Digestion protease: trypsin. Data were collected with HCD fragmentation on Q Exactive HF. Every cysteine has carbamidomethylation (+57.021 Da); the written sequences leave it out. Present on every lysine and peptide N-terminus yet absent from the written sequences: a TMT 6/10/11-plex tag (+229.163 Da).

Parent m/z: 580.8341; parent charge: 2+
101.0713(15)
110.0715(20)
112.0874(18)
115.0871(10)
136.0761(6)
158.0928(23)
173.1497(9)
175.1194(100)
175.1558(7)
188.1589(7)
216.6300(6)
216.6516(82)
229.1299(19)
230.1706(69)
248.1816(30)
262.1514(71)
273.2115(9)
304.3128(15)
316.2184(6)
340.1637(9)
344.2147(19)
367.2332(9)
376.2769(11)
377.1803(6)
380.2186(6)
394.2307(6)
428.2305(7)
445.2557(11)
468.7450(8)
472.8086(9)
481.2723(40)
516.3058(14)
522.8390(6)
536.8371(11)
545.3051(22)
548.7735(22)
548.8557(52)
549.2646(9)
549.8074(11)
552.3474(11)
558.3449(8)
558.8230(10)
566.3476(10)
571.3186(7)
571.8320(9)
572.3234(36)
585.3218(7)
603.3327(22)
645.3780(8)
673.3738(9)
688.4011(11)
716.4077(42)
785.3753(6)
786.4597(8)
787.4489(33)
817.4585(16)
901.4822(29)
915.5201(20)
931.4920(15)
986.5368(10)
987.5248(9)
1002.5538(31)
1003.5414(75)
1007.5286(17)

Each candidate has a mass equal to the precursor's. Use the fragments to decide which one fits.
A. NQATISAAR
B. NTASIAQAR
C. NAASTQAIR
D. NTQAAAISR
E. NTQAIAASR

Option: B; peptide: NTASIAQAR. Tally of matched b and y ions: 5 for A, 12 for B, 4 for C, 7 for D and 7 for E.

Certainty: confident, 99%
Fragment ions:
m/z 101.0713: imm. Q
m/z 112.0874: imm. R-NH3
m/z 158.0928: y1-NH3
m/z 175.1194: y1
m/z 229.1299: y2-NH3
m/z 230.1706: whole tag
m/z 316.2184: a1
m/z 344.2147: b1
m/z 428.2305: b2-NH3
m/z 445.2557: b2
m/z 516.3058: b3
m/z 558.3449: y5
m/z 571.8320: parent-H2O 2+
m/z 572.3234: parent-NH3 2+
m/z 585.3218: b4-H2O
m/z 603.3327: b4
m/z 645.3780: y6
m/z 716.4077: b5
m/z 787.4489: b6
m/z 817.4585: y8
m/z 915.5201: b7
m/z 986.5368: b8